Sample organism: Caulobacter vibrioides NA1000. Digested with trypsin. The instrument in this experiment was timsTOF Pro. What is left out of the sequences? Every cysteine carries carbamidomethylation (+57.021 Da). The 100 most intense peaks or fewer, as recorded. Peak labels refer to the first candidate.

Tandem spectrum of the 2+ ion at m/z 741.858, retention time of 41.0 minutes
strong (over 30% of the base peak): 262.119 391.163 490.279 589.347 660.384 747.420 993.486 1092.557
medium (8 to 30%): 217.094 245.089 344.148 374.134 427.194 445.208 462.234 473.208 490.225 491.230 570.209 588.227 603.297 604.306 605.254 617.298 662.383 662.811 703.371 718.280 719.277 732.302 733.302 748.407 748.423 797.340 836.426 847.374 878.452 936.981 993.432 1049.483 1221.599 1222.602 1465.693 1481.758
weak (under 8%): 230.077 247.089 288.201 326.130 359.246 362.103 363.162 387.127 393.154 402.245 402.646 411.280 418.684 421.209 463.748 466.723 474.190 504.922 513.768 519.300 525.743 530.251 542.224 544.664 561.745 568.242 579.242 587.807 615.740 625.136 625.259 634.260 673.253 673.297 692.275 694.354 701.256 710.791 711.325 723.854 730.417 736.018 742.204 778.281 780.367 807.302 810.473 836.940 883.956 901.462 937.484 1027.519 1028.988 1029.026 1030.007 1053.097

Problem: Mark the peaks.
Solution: 993.486 (y9), 391.163 (b3), 660.384 (y6), 747.420 (y7), 589.347 (y5), 262.119 (b2), 1092.557 (y10), 490.279 (y4), 748.423 (y7 13C), 878.452 (y8), 1221.599 (y11), 605.254 (b5), 1222.602 (y11 13C), 718.280 (b6-H2O), 490.225 (b4), 374.134 (b3-NH3), 993.432 (b9), 473.208 (b4-NH3), 462.234 (a4), 719.277 (b6-H2O 13C), 588.227 (b5-NH3), 245.089 (b2-NH3), 363.162 (a3), 288.201 (y2), 359.246 (y3)

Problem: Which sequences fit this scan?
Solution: FNEVDMSAVMALR
Est. probability: 99%
Other candidates: none

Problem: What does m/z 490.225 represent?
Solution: m/z 490.225 represents b4, namely the first 4 residues (FNEV), charge 1+.